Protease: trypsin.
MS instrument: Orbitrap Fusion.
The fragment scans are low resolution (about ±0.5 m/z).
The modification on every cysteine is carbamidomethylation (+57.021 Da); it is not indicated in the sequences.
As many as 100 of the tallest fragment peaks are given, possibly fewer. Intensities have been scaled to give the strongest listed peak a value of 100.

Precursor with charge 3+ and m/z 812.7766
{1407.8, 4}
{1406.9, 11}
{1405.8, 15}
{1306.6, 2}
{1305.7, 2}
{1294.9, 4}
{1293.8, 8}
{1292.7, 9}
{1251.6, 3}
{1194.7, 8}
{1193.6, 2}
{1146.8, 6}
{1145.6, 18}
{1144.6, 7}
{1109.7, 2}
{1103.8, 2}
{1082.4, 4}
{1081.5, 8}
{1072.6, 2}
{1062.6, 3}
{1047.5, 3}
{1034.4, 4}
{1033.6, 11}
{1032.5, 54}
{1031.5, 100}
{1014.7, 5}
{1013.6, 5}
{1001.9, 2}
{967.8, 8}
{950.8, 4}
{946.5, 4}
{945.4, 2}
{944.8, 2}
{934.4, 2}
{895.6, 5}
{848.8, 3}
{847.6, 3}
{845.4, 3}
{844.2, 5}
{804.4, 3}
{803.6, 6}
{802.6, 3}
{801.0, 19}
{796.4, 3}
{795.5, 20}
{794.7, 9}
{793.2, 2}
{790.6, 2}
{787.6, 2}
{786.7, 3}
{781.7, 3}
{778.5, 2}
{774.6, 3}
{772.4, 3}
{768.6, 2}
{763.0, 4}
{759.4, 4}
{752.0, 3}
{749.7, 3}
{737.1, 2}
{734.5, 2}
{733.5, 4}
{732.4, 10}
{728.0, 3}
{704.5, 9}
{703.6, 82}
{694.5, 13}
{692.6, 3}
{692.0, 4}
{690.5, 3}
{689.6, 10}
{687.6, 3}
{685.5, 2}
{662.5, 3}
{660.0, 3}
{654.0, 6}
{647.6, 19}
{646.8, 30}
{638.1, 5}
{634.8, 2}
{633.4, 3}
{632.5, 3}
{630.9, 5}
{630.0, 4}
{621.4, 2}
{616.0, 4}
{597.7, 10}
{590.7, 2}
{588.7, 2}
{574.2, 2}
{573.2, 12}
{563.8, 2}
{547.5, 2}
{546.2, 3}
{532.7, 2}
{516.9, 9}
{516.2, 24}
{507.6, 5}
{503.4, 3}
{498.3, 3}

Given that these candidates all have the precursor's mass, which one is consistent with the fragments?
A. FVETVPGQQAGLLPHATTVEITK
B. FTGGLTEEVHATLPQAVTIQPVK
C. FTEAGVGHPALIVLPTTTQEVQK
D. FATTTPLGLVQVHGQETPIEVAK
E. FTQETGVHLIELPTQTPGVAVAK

C (FTEAGVGHPALIVLPTTTQEVQK). Number of matched b and y ions: 4 for A, 10 for B, 20 for C, 7 for D and 10 for E.

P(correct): 0.99
Annotation:
- y4, 503.4
- y9++, 516.2
- y10++, 573.2
- b12++, 597.7
- b13++, 646.8
- b14-H2O++, 694.5
- b14++, 703.6
- y6, 732.4
- y6 isotope, 733.5
- b15++, 752.0
- y9-H2O, 1013.6
- y9, 1031.5
- y9 isotope, 1032.5
- y10, 1144.6
- b13, 1292.7
- b13 isotope, 1293.8
- b14, 1405.8
- b14 isotope, 1406.9